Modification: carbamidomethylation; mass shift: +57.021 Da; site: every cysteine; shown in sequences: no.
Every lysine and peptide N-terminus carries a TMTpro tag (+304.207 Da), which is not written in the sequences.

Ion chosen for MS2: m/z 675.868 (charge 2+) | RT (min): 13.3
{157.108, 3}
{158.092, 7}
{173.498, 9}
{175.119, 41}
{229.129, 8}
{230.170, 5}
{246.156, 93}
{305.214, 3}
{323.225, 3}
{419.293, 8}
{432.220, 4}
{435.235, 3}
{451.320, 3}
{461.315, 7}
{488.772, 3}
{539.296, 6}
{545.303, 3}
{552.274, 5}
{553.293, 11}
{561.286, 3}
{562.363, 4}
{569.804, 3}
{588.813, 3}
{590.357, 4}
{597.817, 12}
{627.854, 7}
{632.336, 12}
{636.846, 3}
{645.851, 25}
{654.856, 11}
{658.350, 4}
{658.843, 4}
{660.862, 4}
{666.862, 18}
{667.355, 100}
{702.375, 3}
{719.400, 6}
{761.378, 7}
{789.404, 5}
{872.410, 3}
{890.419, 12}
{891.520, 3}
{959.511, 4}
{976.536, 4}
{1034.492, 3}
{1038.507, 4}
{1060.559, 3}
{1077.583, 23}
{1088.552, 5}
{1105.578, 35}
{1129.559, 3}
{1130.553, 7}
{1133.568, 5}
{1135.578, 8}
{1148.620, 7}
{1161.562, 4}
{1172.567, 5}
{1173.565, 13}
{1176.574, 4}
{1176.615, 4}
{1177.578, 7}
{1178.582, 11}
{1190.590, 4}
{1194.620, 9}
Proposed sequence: REESLGEAR
Assignment confidence: 99%
Mods: only the fixed ones; Monoisotopic mass: 1349.7224 Da; Cleavages seen: 8 of 8; Species: Rattus norvegicus; Neutral mass: 1349.721 Da
Marked peaks:
{157.108, 3} "y1-H2O"
{158.092, 7} "y1-NH3"
{173.498, 9} "?"
{175.119, 41} "y1"
{229.129, 8} "y2-NH3"
{230.170, 5} "?"
{246.156, 93} "y2"
{305.214, 3} "cleaved tag"
{323.225, 3} "?"
{419.293, 8} "?"
{432.220, 4} "y4"
{435.235, 3} "?"
{451.320, 3} "?"
{461.315, 7} "b1"
{488.772, 3} "b6^2"
{539.296, 6} "?"
{545.303, 3} "y5"
{552.274, 5} "?"
{553.293, 11} "b7^2"
{561.286, 3} "?"
{562.363, 4} "a2"
{569.804, 3} "?"
{588.813, 3} "b8^2"
{590.357, 4} "b2"
{597.817, 12} "?"
{627.854, 7} "?"
{632.336, 12} "y6"
{636.846, 3} "?"
{645.851, 25} "?"
{654.856, 11} "?"
{658.350, 4} "?"
{658.843, 4} "?"
{660.862, 4} "?"
{666.862, 18} "precursor-H2O^2"
{667.355, 100} "precursor-NH3^2"
{702.375, 3} "b3-NH3"
{719.400, 6} "b3"
{761.378, 7} "y7"
{789.404, 5} "b4-NH3"
{872.410, 3} "y8-H2O"
{890.419, 12} "y8"
{891.520, 3} "?"
{959.511, 4} "b6-NH3"
{976.536, 4} "b6"
{1034.492, 3} "?"
{1038.507, 4} "?"
{1060.559, 3} "?"
{1077.583, 23} "a7"
{1088.552, 5} "b7-NH3"
{1105.578, 35} "b7"
{1129.559, 3} "?"
{1130.553, 7} "?"
{1133.568, 5} "?"
{1135.578, 8} "?"
{1148.620, 7} "a8"
{1161.562, 4} "?"
{1172.567, 5} "?"
{1173.565, 13} "?"
{1176.574, 4} "?"
{1176.615, 4} "b8"
{1177.578, 7} "?"
{1178.582, 11} "?"
{1190.590, 4} "?"
{1194.620, 9} "?"

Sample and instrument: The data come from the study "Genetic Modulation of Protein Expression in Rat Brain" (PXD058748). organism=Rattus norvegicus. Sample details: material: whole brain. Protein cleavage by trypsin. The spectra come from Orbitrap Fusion, and fragmentation was by HCD.